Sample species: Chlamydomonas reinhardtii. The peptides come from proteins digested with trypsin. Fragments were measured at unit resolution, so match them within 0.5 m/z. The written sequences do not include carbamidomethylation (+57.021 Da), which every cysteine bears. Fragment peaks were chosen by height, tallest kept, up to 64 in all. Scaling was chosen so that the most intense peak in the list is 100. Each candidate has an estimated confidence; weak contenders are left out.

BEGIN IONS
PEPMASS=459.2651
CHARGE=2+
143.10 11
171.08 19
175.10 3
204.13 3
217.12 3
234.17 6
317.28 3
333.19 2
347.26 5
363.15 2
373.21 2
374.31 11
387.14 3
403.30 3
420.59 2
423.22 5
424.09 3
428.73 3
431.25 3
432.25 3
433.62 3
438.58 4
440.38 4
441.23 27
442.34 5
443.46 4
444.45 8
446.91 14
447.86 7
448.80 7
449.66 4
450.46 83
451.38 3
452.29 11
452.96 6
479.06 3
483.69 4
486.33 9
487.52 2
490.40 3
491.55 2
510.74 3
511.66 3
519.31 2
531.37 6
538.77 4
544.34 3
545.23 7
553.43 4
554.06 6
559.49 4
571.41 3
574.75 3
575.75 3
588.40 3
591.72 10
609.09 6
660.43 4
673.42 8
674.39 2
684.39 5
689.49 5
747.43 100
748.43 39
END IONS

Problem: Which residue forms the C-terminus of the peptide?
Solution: Lysine, i.e. K.

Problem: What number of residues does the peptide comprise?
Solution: Peptide length = 9 residues.

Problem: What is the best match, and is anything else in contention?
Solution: AVSEALLSK 0.99

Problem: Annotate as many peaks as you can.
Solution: 234.17 -> y2 +SK | 347.26 -> y3 +L | 531.37 -> y5 +AL | 660.43 -> y6 +E | 747.43 -> y7 +S | 374.31 -> y7++ | 171.08 -> b2 +AV | 387.14 -> b4 +SE | 571.41 -> b6 +AL | 684.39 -> b7 +L | 217.12 -> y2-NH3 | 441.23 -> b5-NH3 | 143.10 -> a2 | 450.46 -> parent-H2O++ | 748.43 -> y7 M+1